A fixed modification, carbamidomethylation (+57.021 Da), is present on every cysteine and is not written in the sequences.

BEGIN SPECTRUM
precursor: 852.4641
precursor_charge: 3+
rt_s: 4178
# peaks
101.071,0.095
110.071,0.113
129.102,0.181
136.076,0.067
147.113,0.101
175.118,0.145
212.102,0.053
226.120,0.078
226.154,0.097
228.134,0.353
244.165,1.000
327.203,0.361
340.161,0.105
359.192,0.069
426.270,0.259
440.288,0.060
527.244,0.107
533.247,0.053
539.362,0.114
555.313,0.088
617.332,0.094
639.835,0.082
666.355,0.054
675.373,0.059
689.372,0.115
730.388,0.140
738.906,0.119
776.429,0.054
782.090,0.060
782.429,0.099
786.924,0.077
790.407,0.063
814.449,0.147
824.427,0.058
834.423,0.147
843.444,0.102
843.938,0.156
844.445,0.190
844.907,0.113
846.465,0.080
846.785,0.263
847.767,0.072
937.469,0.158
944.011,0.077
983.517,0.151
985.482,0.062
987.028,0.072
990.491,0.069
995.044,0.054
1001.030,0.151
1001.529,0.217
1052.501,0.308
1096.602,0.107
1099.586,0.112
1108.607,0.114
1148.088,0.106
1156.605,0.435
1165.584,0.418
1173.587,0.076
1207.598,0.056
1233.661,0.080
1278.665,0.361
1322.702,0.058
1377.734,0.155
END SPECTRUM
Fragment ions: y1 147.113, y2 244.165, y3 359.192, y5 555.313, y7 782.429, y9 983.517, y10 1096.602, y11 1233.661, y11^2 617.332, y18^2 995.044, y21^2 1108.607, y22^3 782.090, b2 212.102, b3 340.161, b7 666.355, b13 1322.702, b14^2 730.388, b15^2 786.924, b18^2 944.011, b19^2 1001.030, b22^2 1156.605, y1-H2O 129.102, y2-H2O 226.154, y21-H2O^2 1099.586, b22-NH3^2 1148.088, precursor-H2O^3 846.465, precursor-NH3^3 846.785, int PQ 226.120, int NL 228.134, int GGIV 327.203, immonium Q 101.071, immonium H 110.071, b19^2 13C 1001.529
Top hit: NPQGGIVKQEASIHLSNLNPVDPK
Probability: 70%
Also possible: NPQGGIVKQEASIHISNLNPVDPK (prob. 20%)
The sequence fits with Ile and with Leu.
Measured neutral mass: 2554.370 Da

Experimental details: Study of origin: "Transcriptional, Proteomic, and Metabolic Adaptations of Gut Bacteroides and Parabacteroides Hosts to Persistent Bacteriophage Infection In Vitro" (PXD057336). Peptides were produced with trypsin as the protease. Mass spectrometer Orbitrap Exploris 480, fragmentation HCD.